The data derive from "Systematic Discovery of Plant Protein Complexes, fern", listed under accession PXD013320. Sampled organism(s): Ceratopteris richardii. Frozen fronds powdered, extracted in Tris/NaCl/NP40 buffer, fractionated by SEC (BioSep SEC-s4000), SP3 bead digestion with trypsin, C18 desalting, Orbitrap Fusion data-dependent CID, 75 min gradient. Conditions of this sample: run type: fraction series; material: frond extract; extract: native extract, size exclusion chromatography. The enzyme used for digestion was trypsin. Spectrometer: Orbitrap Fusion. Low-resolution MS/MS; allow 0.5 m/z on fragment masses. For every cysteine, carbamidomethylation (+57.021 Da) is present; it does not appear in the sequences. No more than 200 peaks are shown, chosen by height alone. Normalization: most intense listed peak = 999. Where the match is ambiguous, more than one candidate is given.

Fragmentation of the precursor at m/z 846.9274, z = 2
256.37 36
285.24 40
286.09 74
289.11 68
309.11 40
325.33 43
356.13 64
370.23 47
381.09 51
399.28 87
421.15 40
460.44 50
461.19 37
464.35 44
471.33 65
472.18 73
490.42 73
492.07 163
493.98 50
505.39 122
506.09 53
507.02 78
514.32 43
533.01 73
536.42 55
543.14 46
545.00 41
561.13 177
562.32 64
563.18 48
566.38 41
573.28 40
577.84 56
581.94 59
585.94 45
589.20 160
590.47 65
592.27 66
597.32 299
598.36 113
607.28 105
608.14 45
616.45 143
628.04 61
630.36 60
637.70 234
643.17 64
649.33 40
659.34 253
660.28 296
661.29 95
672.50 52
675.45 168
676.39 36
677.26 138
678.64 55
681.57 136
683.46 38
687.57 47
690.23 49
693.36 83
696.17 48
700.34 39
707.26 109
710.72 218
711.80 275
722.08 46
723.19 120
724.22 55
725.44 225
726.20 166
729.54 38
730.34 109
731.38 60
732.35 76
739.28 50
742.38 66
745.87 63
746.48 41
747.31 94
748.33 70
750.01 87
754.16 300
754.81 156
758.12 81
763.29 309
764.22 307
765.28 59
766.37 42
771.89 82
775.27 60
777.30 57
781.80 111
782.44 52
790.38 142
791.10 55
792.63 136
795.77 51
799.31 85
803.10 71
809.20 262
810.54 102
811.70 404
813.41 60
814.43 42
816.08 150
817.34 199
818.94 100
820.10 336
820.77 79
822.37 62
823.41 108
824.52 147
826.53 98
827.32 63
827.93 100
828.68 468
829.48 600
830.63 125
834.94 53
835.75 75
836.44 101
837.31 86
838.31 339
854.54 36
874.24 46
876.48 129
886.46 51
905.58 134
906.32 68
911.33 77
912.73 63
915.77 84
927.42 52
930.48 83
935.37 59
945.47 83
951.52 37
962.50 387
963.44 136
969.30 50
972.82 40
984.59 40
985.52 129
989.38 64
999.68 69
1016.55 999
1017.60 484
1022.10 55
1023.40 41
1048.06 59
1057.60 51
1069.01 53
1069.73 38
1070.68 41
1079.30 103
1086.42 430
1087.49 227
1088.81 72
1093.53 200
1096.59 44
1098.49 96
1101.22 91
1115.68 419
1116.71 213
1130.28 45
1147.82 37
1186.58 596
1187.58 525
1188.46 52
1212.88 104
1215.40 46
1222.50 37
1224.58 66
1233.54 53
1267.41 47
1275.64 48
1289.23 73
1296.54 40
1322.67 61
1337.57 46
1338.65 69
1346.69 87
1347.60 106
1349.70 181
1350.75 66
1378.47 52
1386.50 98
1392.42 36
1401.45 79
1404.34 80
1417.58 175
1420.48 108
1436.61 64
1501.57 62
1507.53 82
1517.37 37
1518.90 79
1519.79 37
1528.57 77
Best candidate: NASAYAVYQQHLATR [very strong, 99%]
Mods: none
Molecular formula: C74H113N23O23
Calculated monoisotopic mass: 1691.8380 Da
Error: +1.3 ppm
Backbone bonds with an ion: 10 of 14
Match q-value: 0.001
Taxon: Ceratopteris richardii
Measured neutral mass: 1691.840 Da
Ions assigned: 460.44 (y4) | 597.32 (y5 +H) | 725.44 (y6 +Q) | 1016.55 (y8 +YQ) | 1115.68 (y9 +V) | 1186.58 (y10 +A) | 1349.70 (y11 +Y) | 675.45 (y11++) | 677.26 (b7) | 1096.59 (b10 +YQQ) | 1233.54 (b11 +H) | 1346.69 (b12 +L) | 1417.58 (b13 +A) | 1518.90 (b14 +T) | 836.44 (y7-NH3) | 561.13 (b6-NH3) | 659.34 (b7-H2O) | 660.28 (b7-NH3) | 822.37 (b8-H2O) | 823.41 (b8-NH3) | 951.52 (b9-NH3) | 838.31 (prec-H2O++) | 562.32 (b6-NH3 13C) | 598.36 (y5 13C) | 661.29 (b7-NH3 13C) | 1017.60 (y8 13C) | 1116.71 (y9 13C) | 1187.58 (y10 13C) | 1350.75 (y11 13C) | 1519.79 (b14 13C)